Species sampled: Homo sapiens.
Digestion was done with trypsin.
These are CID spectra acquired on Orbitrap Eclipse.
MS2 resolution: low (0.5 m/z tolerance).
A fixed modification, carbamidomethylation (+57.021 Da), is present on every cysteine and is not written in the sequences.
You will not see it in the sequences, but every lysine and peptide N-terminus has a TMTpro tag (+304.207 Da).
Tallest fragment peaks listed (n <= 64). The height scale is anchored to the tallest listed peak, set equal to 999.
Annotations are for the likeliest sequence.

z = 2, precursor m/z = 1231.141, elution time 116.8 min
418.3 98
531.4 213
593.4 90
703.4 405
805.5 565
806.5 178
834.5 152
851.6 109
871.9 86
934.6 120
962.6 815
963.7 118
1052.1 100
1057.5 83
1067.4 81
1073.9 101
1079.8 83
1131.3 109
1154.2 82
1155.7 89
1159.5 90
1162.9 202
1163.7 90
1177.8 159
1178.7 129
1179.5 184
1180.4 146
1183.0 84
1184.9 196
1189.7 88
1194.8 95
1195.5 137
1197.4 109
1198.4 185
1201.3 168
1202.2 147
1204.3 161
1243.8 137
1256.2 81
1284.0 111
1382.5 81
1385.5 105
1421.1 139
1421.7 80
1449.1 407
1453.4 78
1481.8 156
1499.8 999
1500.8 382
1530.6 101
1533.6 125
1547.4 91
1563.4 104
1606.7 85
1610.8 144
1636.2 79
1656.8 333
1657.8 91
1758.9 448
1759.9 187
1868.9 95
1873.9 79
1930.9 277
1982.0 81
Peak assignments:
m/z 593.4: y_5
m/z 805.5: y_7
m/z 1499.8: y_13
m/z 1758.9: y_15
m/z 1873.9: y_16
m/z 1930.9: y_17
m/z 418.3: b_1
m/z 531.4: b_2
m/z 703.4: b_4
m/z 834.5: b_5
m/z 962.6: b_6
m/z 1656.8: b_12
m/z 1868.9: b_14
m/z 1982.0: b_15
m/z 1481.8: y_13-H2O
m/z 1610.8: y_14-NH3
m/z 934.6: a_6
m/z 963.7: b_6 M+1
m/z 1500.8: y_13 M+1
m/z 1657.8: b_12 M+1
m/z 1759.9: y_15 M+1
Top candidate: ILGDMQPGDYFDLVLFGTR
Confidence: near certain
Alternative assignments: nothing close
Elemental formula: C107[13C]7H174N24[15N]2O32S; Calculated monoisotopic mass: 2460.2684 Da; Protein match: Inter-alpha-trypsin inhibitor heavy chain H1 (ITIH1, P19827); Protein positions: 318-336; Protein's organism: Homo sapiens; Order not fixed by the main ion series: P7-D12, L13-V14, F16-R19